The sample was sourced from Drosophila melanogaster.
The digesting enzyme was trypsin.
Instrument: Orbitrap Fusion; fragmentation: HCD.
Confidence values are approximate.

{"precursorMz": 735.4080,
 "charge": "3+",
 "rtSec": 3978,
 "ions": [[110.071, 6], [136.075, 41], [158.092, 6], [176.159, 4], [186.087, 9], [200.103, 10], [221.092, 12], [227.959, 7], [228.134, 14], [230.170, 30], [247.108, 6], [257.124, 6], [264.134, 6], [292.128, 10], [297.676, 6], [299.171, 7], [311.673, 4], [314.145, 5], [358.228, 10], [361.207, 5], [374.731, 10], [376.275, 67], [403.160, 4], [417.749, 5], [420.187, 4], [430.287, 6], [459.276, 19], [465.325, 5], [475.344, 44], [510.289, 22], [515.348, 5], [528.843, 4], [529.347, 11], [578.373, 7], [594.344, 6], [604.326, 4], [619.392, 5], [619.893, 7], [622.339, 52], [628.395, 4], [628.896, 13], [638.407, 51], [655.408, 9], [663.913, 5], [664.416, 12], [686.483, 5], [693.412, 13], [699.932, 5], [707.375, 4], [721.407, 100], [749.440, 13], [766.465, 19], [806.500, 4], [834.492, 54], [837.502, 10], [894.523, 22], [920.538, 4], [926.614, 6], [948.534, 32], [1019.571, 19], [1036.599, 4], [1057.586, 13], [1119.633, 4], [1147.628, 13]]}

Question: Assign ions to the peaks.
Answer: immonium Y 136.075, internal NA-28 158.092, internal NA 186.087, internal AQ 200.103, internal YG 221.092, internal LN 228.134, whole tag 230.170, internal GAQ 257.124, internal QY-28 264.134, internal QY 292.128, internal LNA 299.171, internal NAQ 314.145, b1 358.228, y1 376.275, internal AQYG 420.187, b2 459.276, y2 475.344, a3 594.344, b3-18 604.326, b3 622.339, y3 638.407, a4 693.412, b4 721.407, y4-17 749.440, y4 766.465, a5 806.500, b5 834.492, y5 837.502, y6 894.523, a6 920.538, b6 948.534, b7 1019.571, y7 1057.586, a8 1119.633, b8 1147.628

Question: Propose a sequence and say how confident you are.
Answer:
- (+229.16)-QTYVLNAQYGAQYVK(+229.16) - 0.99